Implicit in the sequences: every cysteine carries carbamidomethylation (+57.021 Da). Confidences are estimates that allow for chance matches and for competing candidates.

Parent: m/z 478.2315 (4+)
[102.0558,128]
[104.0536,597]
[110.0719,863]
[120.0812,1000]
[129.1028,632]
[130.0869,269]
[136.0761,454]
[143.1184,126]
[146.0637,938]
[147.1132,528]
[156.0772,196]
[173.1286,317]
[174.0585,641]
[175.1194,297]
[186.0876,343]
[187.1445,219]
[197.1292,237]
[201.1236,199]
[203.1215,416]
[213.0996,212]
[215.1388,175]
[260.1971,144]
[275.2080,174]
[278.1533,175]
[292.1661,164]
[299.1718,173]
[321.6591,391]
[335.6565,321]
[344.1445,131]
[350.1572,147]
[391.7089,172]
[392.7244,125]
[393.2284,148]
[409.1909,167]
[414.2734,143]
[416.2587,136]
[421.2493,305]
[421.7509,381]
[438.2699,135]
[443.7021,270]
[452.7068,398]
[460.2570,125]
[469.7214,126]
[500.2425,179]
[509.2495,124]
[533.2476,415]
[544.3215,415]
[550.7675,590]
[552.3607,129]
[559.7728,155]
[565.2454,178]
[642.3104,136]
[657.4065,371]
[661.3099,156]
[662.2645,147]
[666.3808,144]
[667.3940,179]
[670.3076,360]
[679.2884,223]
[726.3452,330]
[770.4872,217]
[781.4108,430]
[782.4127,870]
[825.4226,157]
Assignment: DRFNHFSLTLNTNHGH (0.99)
Elemental formula: C83H120N28O25; Calculated mass: 1908.8979 Da; Error: -0.5 ppm; Explained intensity: 32%; Observed mass: 1908.897 Da; Specificity: one end was not made by the enzyme
Matched peaks: 110.0719 immonium H; 120.0812 immonium F; 156.0772 y1; 213.0996 y2; 335.6565 b5++; 350.1572 y3; 409.1909 b6++; 443.7021 b7-H2O++; 452.7068 b7++; 500.2425 b8-H2O++; 509.2495 b8++; 533.2476 b4; 550.7675 b9-H2O++; 559.7728 b9++; 565.2454 y5; 642.3104 a5; 662.2645 y6-NH3; 670.3076 b5; 679.2884 y6

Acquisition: Taxon: Homo sapiens. Sample conditions: run type: pooled QC; method: Q Exactive HF-X, label-free data-dependent acquisition, unfractionated. Digestion: trypsin. The experiment used HCD for fragmentation.